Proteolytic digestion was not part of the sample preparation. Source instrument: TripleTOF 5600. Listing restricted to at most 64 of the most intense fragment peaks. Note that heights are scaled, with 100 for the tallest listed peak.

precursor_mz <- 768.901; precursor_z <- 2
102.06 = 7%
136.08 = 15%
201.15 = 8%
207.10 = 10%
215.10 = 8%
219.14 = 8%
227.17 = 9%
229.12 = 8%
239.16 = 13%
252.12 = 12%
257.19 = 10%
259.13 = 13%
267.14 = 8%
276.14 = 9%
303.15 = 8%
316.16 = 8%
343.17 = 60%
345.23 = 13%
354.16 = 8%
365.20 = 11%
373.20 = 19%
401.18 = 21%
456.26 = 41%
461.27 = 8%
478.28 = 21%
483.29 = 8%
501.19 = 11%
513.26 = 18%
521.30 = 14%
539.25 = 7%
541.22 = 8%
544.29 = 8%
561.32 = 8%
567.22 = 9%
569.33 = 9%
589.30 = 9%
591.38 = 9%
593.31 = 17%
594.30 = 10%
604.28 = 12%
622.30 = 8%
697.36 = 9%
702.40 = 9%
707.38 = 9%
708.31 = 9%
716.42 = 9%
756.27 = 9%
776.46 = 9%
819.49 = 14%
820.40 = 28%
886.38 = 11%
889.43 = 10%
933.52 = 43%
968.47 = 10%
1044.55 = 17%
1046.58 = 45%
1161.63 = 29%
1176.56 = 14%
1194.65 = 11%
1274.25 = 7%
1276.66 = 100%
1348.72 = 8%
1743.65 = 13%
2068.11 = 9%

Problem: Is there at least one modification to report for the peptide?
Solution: No modification to report.

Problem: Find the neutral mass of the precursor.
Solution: Computed: 1535.787 Da. Method: (m/z − 1.00728) × 2.

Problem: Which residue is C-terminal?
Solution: Glutamate, written E.

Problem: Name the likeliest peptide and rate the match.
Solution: DVQILNHILDDIE - 99%

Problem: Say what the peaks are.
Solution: 604.28 y5, 968.47 y8 +NHI, 1194.65 y10 +IL, 215.10 b2 +DV, 343.17 b3 +Q, 569.33 b5 +IL, 933.52 b8 +NHI, 1046.58 b9 +L, 1161.63 b10 +D, 1276.66 b11 +D, 589.30 y10-NH3(2+), 478.28 internal ILNH

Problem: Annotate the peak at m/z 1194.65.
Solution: The identity of the m/z 1194.65 peak is y10: the last 10 residues (ILNHILDDIE), charge 1+.

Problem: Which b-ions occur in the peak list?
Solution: b2, b3, b5, b8, b9, b10 and b11.